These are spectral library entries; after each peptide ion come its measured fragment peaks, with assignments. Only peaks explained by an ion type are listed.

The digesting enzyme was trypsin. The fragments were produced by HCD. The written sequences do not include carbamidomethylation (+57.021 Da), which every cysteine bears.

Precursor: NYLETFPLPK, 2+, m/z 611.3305
250.119 / 100 [a2+]; 244.166 / 54 [y2+]; 136.076 / 49 [Y immonium]
944.551 / 39 [y8+]; 454.303 / 34 [y4+]; 831.463 / 33 [y7+]
278.116 / 29 [b2+]; 129.103 / 21 [y1-H2O+]; 147.113 / 20 [y1+]
702.420 / 17 [y6+]; 391.199 / 15 [b3+]; 813.452 / 9 [y7-H2O+]
130.086 / 8 [y1-NH3+]; 226.156 / 8 [y2-H2O+]; 601.378 / 8 [y5+]
Reliability: 99%

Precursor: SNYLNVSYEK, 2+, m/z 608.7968
147.113 / 100 [y1+]; 136.076 / 70 [Y immonium]; 202.083 / 68 [b2+]
129.102 / 66 [y1-H2O+]; 130.086 / 60 [y1-NH3+]; 739.360 / 46 [y6+]
526.254 / 28 [y4+]; 852.443 / 22 [y7+]; 185.056 / 22 [b2-NH3+]
1015.522 / 18 [y8+]; 439.221 / 15 [y3+]; 365.145 / 13 [b3+]
625.323 / 13 [y5+]; 276.154 / 10 [y2+]; 258.146 / 9 [y2-H2O+]
761.352 / 9 [b7-NH3+]; 722.342 / 8 [y6-NH3+]; 1111.537 / 8 [y9-H2O+]
Reliability: 99%

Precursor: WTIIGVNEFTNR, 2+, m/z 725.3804
936.452 / 100 [y8+]; 159.092 / 76 [W immonium]; 1049.542 / 63 [y9+]
270.123 / 41 [b2-H2O+]; 1162.624 / 36 [y10+]; 383.209 / 35 [b3-H2O+]
288.135 / 27 [b2+]; 780.369 / 22 [y6+]; 199.181 / 19 [II-CO internal]
1263.686 / 17 [y11+]; 879.428 / 15 [y7+]; 260.140 / 12 [a2+]
244.094 / 9 [NE internal]; 175.119 / 9 [y1+]; 537.274 / 9 [y4+]
227.175 / 7 [II internal]; 284.196 / 6 [IIG internal]
Reliability: 99%

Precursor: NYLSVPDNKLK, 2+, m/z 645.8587
250.119 / 100 [a2+]; 714.417 / 88 [y6+]; 900.518 / 54 [y8+]
278.115 / 45 [b2+]; 1013.600 / 43 [y9+]; 391.198 / 31 [b3+]
136.076 / 28 [Y immonium]; 455.225 / 22 [PDNK internal]; 813.478 / 15 [y7+]
568.313 / 13 [PDNKL internal]; 502.338 / 12 [y4+]; 460.219 / 12 [b4-H2O+]
201.124 / 7 [LS internal]; 147.114 / 7 [y1+]; 478.233 / 6 [b4+]
243.146 / 6 [NK internal]; 327.132 / 6 [PDN internal]; 374.174 / 6 [b3-NH3+]
697.394 / 5 [y6-NH3+]; 357.710 / 4 [y6++]; 373.188 / 4 [b3-H2O+]
173.129 / 4 [LS-CO internal]
Reliability: 99%

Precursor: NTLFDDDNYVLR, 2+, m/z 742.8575
1156.530 / 100 [y9+]; 1009.463 / 64 [y8+]; 216.098 / 37 [b2+]
1269.602 / 33 [y10+]; 188.103 / 30 [a2+]; 175.119 / 27 [y1+]
311.172 / 22 [b3-H2O+]; 894.435 / 21 [y7+]; 664.375 / 18 [y5+]
198.088 / 18 [b2-H2O+]; 387.275 / 15 [y3+]; 312.159 / 10 [b3-NH3+]
329.185 / 10 [b3+]; 288.203 / 8 [y2+]; 301.190 / 7 [a3+]
199.072 / 6 [b2-NH3+]
Reliability: 99%